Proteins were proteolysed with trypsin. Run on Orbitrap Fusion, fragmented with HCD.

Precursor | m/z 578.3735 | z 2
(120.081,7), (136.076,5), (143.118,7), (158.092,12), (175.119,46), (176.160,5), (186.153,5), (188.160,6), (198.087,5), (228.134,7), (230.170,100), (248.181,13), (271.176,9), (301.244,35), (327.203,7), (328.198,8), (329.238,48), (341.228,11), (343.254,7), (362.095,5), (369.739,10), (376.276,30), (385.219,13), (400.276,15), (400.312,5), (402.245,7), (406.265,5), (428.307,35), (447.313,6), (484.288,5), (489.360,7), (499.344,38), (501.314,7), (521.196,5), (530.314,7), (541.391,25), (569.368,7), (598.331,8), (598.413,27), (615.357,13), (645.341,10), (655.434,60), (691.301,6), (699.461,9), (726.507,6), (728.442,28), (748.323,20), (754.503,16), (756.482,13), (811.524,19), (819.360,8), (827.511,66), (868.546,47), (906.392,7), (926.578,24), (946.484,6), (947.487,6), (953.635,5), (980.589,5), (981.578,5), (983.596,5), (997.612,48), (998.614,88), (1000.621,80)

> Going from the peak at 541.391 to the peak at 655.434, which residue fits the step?
A residue mass of 114.043, that of asparagine (N), matches the observed gap of 114.043.

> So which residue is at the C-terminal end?
R = arginine.

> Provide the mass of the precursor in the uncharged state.
1154.732 Da, the result of (m/z minus 1.00728) times 2.

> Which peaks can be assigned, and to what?
175.119: y1+ +R; 402.245: y4+ +GGI; 501.314: y5+ +V; 615.357: y6+ +N; 728.442: y7+ +L; 827.511: y8+ +V; 329.238: b1+ +(+229.16)-V; 428.307: b2+ +V; 541.391: b3+ +L; 655.434: b4+ +N; 754.503: b5+ +V; 811.524: b6+ +G; 868.546: b7+ +G; 158.092: y1-NH3+; 271.176: y2-NH3+; 328.198: y3-NH3+; 385.219: y4-NH3+; 484.288: y5-NH3+; 598.331: y6-NH3+; 301.244: a1+; 400.312: a2+; 726.507: a5+; 569.368: prec-H2O++; 228.134: int(LN); 327.203: int(VLN); 230.170: cleaved tag

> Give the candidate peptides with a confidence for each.
(+229.16)-VVLNVGGIR
Match probability: 0.99
Not ruled out: none

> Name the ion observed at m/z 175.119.
m/z 175.119 is identified as y1+, representing the last residue (R), charge 1+.

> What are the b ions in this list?
b1, b2, b3, b4, b5, b6 and b7.

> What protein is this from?
Potassium voltage-gated channel protein Shaw (Shaw, P17972), residues 12 to 20.

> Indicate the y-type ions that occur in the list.
y1, y4, y5, y6, y7 and y8.